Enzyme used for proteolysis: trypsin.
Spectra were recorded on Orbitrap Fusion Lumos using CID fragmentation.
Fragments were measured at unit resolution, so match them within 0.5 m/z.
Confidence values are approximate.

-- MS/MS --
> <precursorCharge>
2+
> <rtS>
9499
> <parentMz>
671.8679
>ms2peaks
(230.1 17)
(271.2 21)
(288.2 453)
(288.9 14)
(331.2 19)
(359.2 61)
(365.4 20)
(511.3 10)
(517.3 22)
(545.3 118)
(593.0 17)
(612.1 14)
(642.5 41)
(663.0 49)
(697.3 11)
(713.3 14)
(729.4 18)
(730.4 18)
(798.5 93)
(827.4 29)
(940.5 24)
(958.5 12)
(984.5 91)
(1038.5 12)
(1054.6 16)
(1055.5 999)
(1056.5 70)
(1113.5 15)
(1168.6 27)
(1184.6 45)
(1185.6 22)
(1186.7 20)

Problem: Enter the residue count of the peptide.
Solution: Residue count: 9.

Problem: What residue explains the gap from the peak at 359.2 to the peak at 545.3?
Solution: The residue mass of tryptophan (W) is 186.1, which matches the gap of 186.1.

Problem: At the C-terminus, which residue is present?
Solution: It is arginine (R).

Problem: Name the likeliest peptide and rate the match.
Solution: (+229.16)-EWPANLDLR (0.99)

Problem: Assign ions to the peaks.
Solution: 1055.5 [b7] | 288.2 [y2] | 545.3 [b2] | 798.5 [y7] | 984.5 [y8] | 1056.5 [b7 isotope] | 359.2 [b1] | 663.0 [p-H2O 2+] | 642.5 [b3] | 827.4 [b5] | 1168.6 [b8] | 940.5 [b6] | 517.3 [a2] | 271.2 [y2-NH3] | 331.2 [a1] | 1038.5 [b7-NH3]

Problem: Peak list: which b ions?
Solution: b1, b2, b3, b5, b6, b7 and b8.